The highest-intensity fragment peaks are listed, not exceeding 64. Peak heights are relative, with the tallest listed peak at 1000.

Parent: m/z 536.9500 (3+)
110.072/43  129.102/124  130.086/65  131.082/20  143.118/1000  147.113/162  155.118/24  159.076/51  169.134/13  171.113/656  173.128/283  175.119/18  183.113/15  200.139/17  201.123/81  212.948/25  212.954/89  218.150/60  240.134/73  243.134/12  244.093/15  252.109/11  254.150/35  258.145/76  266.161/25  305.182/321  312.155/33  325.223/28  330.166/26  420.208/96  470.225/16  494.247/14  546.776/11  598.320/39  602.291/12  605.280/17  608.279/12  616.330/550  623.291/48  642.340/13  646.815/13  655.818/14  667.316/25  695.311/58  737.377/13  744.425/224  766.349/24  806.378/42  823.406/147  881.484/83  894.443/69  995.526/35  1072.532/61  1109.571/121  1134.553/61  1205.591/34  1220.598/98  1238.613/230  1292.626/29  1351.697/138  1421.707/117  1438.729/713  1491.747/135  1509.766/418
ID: VASIENNHKPVDSAK
Posterior probability: 99%
PTMs: none
Elemental formula: C68H113N21O24
Error: +0.9 ppm
Neutral mass: 1607.828 Da
Fragment ions:
143.118,a_2
1438.729,y_13
171.113,b_2
616.330,y_6
1509.766,y_14
305.182,y_3
1238.613,y_11
744.425,y_7
147.113,y_1
1351.697,y_12
1491.747,y_14-H2O
129.102,y_1-H2O
1109.571,y_10
1421.707,y_13-NH3
1220.598,y_11-H2O
420.208,y_4
881.484,y_8
201.123,y_2-NH3
258.145,b_3
240.134,b_3-H2O
130.086,y_1-NH3
218.150,y_2
159.076,internal AS
110.072,H immonium
598.320,y_6-H2O
995.526,y_9
312.155,internal PVD
325.223,internal KPV
330.166,internal SIE
266.161,internal HK
131.082,internal AS-CO
200.139,y_2-H2O
470.225,internal PVDSA
244.093,internal EN
494.247,internal NNHK
243.134,internal IE
252.109,internal NH
546.776,y_10-NH3^2+

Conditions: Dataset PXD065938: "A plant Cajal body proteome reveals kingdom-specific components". The sample derives from Nicotiana benthamiana. Sample conditions: material: leaf; extract: streptavidin-enriched biotinylated proteins; treatment: biotin labelling; method: Q Exactive HF, top7; pooled peak list. The protease here was trypsin. Charge deconvolution was applied to those fragments whose charge was readable.